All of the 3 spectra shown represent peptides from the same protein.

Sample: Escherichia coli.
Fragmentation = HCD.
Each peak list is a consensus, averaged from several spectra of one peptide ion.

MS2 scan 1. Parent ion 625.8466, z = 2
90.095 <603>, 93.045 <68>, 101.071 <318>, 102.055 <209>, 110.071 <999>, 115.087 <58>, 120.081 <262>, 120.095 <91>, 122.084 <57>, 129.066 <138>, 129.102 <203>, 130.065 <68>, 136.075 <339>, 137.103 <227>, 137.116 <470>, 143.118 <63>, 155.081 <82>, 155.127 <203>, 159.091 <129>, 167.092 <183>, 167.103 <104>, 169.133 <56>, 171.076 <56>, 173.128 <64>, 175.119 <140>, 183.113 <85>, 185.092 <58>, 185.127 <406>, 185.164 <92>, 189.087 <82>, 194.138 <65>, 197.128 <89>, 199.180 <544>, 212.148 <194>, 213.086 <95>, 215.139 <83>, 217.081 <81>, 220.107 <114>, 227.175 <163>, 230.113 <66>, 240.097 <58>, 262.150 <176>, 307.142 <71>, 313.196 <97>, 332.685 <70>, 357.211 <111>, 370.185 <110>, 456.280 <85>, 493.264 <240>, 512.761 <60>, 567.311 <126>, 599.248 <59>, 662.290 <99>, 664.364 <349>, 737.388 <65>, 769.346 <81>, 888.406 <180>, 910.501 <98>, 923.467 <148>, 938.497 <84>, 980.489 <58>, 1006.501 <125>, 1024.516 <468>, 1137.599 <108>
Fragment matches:
ion	m/z
y1	155.13
y2	212.15
y3	313.20
y6	737.39
y7	923.47
y8	1024.52
y8++	512.76
y9	1137.60
b2	227.18
b7	938.50
y1-H2O	137.12
y2-H2O	194.14
y8-H2O	1006.50
a2	199.18
a7	910.50
imm(E)	102.06
imm(W)	159.09
Proposed sequence: LLTWR(+10)EETGK(+8) [firm, 99%]

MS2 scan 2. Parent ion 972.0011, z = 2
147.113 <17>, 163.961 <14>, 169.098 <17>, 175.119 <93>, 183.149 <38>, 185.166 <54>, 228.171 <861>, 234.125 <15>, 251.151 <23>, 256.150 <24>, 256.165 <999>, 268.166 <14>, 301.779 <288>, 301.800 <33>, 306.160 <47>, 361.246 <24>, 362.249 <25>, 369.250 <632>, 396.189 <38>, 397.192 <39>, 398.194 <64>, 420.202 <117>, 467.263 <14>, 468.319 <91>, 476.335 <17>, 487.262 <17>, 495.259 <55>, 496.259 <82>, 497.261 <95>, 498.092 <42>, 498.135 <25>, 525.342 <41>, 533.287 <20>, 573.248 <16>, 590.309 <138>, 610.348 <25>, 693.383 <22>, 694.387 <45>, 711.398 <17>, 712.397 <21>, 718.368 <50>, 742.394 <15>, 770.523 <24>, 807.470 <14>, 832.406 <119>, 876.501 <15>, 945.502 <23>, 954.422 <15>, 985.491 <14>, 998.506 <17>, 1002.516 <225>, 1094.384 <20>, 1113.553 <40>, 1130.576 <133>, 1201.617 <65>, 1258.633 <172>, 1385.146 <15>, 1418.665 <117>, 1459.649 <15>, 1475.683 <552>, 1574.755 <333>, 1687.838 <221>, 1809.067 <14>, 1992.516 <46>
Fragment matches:
ion	m/z
y1	175.12
y2	306.16
y3	420.20
y4	533.29
y5	590.31
y6	718.37
y7	832.41
y8	945.50
y9	1002.52
y10	1130.58
y11	1201.62
y12	1258.63
y13	1418.67
y14	1475.68
y15	1574.76
y16	1687.84
b2	256.17
b3	369.25
b4	468.32
b5	525.34
b7	742.39
b10	998.51
y9-NH3	985.49
y10-NH3	1113.55
a2	228.17
Proposed sequence: (cam)-VVIVGC(cam)GAQGLNQGLNMR [firm, 99%]

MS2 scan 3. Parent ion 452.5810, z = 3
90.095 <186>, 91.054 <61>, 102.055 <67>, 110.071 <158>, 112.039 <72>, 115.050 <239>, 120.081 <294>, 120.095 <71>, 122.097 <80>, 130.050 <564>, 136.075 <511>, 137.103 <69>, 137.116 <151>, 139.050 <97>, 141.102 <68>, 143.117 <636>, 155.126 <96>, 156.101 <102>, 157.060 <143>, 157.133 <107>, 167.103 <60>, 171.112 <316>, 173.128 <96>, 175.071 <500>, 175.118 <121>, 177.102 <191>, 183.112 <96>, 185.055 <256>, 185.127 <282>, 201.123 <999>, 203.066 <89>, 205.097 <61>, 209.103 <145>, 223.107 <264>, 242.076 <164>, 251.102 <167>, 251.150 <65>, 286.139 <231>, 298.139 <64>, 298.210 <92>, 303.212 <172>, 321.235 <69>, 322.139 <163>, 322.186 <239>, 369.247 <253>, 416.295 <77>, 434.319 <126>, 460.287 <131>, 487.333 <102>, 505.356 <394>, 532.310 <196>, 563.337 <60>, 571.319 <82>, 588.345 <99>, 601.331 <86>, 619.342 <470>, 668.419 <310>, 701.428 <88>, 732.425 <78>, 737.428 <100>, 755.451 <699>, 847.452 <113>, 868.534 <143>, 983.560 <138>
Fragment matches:
ion	m/z
y1	155.13
y2	321.24
y3	434.32
y4	505.36
y5	668.42
y6	755.45
y7	868.53
y8	983.56
b2	203.07
y1-H2O	137.12
b2-H2O	185.06
b3-H2O	242.08
a2	175.07
internal-GLD	286.14
internal-SYA	322.14
imm(Y)	136.08
Proposed sequence: DSGLDISYALR(+10)K(+8) [firm, 99%]

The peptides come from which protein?
Ketol-acid reductoisomerase (NADP(+)) (ilvC, P05793).

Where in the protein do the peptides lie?
VVIVGCGAQGLNQGLNMR (40-57), DSGLDISYALRK (58-69), LLTWREETGK (327-336).

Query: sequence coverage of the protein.
8% coverage, from 40 of 491 residues.